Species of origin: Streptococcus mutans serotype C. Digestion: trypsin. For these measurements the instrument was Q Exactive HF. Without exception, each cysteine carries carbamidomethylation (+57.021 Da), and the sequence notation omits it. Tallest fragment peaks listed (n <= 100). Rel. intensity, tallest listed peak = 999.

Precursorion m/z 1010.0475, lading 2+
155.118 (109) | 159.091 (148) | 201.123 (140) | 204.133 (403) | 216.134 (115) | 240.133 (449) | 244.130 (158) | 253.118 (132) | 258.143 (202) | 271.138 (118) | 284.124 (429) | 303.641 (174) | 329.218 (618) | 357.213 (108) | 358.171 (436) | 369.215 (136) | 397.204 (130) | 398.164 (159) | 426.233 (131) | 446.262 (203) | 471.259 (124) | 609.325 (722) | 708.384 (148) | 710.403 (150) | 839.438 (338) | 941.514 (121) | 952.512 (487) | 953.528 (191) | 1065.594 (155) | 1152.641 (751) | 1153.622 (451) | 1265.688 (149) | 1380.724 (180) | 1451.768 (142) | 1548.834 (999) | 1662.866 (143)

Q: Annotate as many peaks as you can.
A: 201.123: b2; 204.133: y2; 240.133: b3-18; 244.130: int SGV; 258.143: b3; 271.138: int GVN; 284.124: int PAD; 329.218: a4; 357.213: b4; 358.171: int SGVN; 397.204: int PADI; 398.164: int NPAD; 446.262: y4; 471.259: b5; 609.325: y5; 708.384: y6; 839.438: y7; 952.512: y8; 1065.594: y9; 1152.641: y10; 1380.724: y12; 1451.768: y13; 1548.834: y14; 1662.866: y15

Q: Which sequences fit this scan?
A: ISGVNPADISILMVYLEGK
Certainty: 99%
Also possible: none in contention